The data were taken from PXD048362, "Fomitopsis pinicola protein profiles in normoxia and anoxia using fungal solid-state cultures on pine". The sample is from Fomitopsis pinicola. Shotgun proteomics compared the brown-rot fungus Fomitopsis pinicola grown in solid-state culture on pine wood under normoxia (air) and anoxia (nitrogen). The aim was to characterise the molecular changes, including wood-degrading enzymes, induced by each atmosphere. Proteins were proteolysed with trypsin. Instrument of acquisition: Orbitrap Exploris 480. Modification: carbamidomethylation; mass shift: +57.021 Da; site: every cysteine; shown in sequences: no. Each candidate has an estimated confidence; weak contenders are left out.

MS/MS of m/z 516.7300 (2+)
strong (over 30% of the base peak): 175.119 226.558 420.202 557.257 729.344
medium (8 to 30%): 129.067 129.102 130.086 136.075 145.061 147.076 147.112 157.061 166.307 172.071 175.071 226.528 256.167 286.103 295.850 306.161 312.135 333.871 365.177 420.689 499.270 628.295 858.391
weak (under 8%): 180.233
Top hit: SSETAHNMR [99%]
Theoretical neutral mass: 1031.4454 Da | Share of listed intensity explained: 51% | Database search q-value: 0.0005 | From protein: Elongation factor 2 (FOMPIDRAFT_1023239, S8E972) | Residues: 471-479 | Measured neutral mass: 1031.445 Da | Residues the ladder does not order: none
Fragment matches:
420.202,y3
175.119,y1
729.344,y6
557.257,y4
628.295,y5
147.076,a2
858.391,y7
306.161,y2
175.071,b2
157.061,b2-H2O
420.689,y7-H2O^2
286.103,b3-H2O
365.177,y6^2